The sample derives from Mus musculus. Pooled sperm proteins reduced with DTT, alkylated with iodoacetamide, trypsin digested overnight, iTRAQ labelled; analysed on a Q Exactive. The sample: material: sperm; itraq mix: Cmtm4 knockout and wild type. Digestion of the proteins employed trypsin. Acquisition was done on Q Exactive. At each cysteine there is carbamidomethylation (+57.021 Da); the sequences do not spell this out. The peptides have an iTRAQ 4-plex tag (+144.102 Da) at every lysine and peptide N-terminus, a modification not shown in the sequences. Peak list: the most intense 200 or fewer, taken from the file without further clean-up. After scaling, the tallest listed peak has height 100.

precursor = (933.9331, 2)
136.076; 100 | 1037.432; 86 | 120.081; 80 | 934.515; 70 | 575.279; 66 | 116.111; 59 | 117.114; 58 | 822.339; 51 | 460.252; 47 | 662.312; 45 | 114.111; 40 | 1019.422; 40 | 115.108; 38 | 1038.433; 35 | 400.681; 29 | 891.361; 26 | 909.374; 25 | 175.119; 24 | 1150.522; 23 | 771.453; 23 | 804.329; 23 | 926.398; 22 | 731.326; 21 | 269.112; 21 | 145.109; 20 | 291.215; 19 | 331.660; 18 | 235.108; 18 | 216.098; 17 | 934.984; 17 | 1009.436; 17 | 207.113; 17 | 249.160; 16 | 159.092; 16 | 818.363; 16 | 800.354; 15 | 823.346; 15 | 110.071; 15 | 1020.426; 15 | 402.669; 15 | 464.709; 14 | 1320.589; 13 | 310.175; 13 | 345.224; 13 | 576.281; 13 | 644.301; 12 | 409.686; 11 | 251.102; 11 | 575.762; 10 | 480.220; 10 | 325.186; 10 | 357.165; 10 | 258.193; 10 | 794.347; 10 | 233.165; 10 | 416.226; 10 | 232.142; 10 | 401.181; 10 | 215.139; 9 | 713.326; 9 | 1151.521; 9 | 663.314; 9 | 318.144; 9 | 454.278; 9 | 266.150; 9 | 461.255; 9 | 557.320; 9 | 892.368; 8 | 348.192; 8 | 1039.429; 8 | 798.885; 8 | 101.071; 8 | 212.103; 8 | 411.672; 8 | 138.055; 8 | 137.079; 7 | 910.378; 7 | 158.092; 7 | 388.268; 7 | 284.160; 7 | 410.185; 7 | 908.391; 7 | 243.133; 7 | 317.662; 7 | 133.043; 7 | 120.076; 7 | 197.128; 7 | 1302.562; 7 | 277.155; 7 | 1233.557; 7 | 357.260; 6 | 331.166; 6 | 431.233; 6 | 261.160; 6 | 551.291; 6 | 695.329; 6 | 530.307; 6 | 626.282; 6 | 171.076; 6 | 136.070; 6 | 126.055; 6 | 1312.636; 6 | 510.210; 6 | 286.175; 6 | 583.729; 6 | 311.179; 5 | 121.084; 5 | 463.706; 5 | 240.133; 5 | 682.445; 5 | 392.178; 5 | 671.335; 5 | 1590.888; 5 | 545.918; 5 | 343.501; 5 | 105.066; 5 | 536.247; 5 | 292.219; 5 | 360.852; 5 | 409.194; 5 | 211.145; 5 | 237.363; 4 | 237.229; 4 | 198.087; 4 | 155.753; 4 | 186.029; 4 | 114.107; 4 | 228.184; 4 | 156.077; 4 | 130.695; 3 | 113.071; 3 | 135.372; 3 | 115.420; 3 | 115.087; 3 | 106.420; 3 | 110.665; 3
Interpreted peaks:
| m/z | ion |
|---|---|
| 101.071 | Q immonium |
| 114.107 | tag reporter |
| 114.111 | tag reporter |
| 115.108 | tag reporter |
| 116.111 | tag reporter |
| 117.114 | tag reporter |
| 120.081 | F immonium |
| 121.084 | F immonium M+1 |
| 133.043 | C(cam) immonium |
| 136.076 | Y immonium |
| 137.079 | Y immonium M+1 |
| 145.109 | intact tag |
| 197.128 | internal LT-H2O |
| 198.087 | internal SQ-H2O |
| 207.113 | internal SF-CO |
| 215.139 | internal LT |
| 216.098 | internal SQ |
| 232.142 | b1 |
| 233.165 | internal FL-CO |
| 235.108 | internal SF |
| 249.160 | internal LY-CO |
| 251.102 | y2-H2O |
| 261.160 | internal FL |
| 269.112 | y2 |
| 277.155 | internal LY |
| 345.224 | b2 |
| 348.192 | internal SFL |
| 460.252 | b3 |
| 461.255 | b3 M+1 |
| 575.279 | b4 |
| 576.281 | b4 M+1 |
| 644.301 | b5-H2O |
| 662.312 | b5 |
| 663.314 | b5 M+1 |
| 794.347 | a6 |
| 804.329 | b6-H2O |
| 822.339 | b6 |
| 823.346 | b6 M+1 |
| 891.361 | b7-H2O |
| 892.368 | b7-H2O M+1 |
| 909.374 | b7 |
| 910.378 | b7 M+1 |
| 1009.436 | a8 |
| 1019.422 | b8-H2O |
| 1020.426 | b8-H2O M+1 |
| 1037.432 | b8 |
| 1038.433 | b8 M+1 |
| 1039.429 | b8 M+2 |
| 1150.522 | b9 |
| 1151.521 | b9 M+1 |
| 1233.557 | b10-H2O |
| 1320.589 | b11-H2O |
Best hit: SLDDSCSQLTSFLYS
Assignment confidence: very high
Alternatives: none
PTMs: only the fixed ones | Chemical formula: C77[13C]3H123N18[15N]O30S | Calculated mass: 1865.8475 Da | Protein match: Glycogen [starch] synthase, muscle (Gys1, Q9Z1E4) | Taxon: Mus musculus | Termini: one end was not made by the enzyme | Stretches of unproven order: T10-L13, Y14-S15